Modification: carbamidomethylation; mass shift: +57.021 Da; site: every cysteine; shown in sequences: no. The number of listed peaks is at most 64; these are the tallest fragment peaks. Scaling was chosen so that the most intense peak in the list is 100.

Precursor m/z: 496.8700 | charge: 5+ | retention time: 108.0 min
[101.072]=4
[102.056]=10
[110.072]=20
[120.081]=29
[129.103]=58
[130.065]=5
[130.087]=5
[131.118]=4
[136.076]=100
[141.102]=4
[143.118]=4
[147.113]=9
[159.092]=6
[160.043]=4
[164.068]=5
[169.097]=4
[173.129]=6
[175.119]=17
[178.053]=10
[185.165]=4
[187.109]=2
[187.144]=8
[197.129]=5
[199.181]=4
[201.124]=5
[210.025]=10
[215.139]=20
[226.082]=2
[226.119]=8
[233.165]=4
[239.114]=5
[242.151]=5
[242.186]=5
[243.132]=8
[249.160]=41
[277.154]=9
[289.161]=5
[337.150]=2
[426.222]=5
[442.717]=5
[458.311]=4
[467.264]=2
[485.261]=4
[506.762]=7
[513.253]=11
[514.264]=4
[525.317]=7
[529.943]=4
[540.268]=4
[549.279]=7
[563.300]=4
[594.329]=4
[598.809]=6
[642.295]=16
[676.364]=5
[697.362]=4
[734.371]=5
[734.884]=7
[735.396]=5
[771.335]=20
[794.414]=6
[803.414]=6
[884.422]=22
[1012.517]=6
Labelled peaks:
y1 +R 175.12
y2 +N 289.16
y3 +H 426.22
y4 +S 513.25
y5 +E 642.30
y6 +E 771.34
y7 +L 884.42
y7++ 442.72
y8 +K 1012.52
y8++ 506.76
y9++ +L 563.30
y12++ +TLE 734.88
y13++ +H 803.41
y18+++ 735.40
b2 +LY 277.15
y13-H2O++ 794.41
a2 249.16
int TL-CO 187.14
int TL-H2O 197.13
int TL 215.14
int HT 239.11
int KI 242.19
int LE 243.13
imm. E 102.06
imm. H 110.07
imm. Y 136.08
Proposed sequence: LYLEN[Deamidated]KIHTLELKLEESHNR
Certainty: leaning
Lower-ranked matches: LYLENKIHTLELKLEESHNR isolated at M+1 (doubtful)
Species: Homo sapiens
Observed mass: 2479.314 Da

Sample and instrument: Species: Homo sapiens. Conditions of this sample: material: peripheral blood mononuclear cells; treatment: inflammatory stimulation; extract: cytoplasmic protein fraction; method: Q Exactive, shotgun LC-MS/MS. Digested with trypsin. Ions fragmented via HCD.